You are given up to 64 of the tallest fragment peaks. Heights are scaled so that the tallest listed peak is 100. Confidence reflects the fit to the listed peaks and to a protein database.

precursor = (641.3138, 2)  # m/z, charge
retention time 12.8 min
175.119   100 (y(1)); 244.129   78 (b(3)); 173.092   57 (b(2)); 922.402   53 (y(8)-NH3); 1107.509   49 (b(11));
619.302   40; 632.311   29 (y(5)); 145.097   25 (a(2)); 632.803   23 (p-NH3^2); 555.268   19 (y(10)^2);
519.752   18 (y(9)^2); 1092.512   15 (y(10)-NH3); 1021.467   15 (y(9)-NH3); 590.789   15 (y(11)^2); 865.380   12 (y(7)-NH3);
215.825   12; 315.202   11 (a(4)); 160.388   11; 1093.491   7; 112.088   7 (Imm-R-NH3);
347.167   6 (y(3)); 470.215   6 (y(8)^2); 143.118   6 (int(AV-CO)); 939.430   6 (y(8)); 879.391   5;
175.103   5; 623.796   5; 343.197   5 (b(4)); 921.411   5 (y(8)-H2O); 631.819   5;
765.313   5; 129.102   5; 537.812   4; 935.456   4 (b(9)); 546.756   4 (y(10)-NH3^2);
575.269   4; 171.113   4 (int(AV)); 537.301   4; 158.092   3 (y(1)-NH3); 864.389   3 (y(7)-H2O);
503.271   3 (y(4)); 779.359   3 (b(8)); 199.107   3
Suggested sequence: TAAVGSYERGDR
Reliability: secure, 99%
Molecular formula: C52H84N18O20 | Precursor mass error: +1.7 ppm | Share of listed intensity explained: 84% | Neutral mass: 1280.613 Da

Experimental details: The sample analysed here came from Frankia alni ACN14a. Recorded for this sample: strain: ACN14a. Proteolytic enzyme: trypsin. Spectra from Q Exactive.